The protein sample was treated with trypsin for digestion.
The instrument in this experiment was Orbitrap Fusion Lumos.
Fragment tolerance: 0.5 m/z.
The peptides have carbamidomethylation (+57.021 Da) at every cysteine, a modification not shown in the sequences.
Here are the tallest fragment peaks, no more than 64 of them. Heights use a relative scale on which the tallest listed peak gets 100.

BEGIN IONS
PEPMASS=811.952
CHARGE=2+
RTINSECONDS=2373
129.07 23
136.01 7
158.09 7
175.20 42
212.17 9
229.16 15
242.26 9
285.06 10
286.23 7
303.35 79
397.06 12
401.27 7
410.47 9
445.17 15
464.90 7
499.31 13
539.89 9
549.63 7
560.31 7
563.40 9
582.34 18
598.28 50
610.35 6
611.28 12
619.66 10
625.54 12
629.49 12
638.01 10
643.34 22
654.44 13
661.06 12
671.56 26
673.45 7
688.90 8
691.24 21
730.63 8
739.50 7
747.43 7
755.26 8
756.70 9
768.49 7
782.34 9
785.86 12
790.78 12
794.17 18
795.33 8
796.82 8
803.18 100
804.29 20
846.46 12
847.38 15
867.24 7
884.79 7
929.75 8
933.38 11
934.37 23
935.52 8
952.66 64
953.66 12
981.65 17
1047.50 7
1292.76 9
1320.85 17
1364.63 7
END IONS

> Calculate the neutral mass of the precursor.
M = (m/z − 1.00728) × 2 = 1621.889 Da.

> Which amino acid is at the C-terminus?
The residue is arginine (R).

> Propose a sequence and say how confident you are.
* LKGESRPVNPLEQR 0.99

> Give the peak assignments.
175.20 y1; 303.35 y2; 756.70 y6; 952.66 y8; 598.28 y10++; 242.26 b2; 671.56 b6; 768.49 b7; 981.65 b9; 539.89 b10++; 1320.85 b12; 661.06 b12++; 158.09 y1-NH3; 739.50 y6-NH3; 410.47 b4-H2O; 654.44 b6-NH3; 803.18 p-H2O++; 953.66 y8 isotope

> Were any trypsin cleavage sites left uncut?
The enzyme failed to cut after K2, giving a count of 1.

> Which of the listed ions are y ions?
y1, y2, y6, y8 and y10.

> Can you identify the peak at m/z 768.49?
m/z 768.49 corresponds to b7, i.e. the first 7 residues (LKGESRP), charge 1+.

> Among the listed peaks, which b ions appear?
b2, b6, b7, b9, b10 and b12.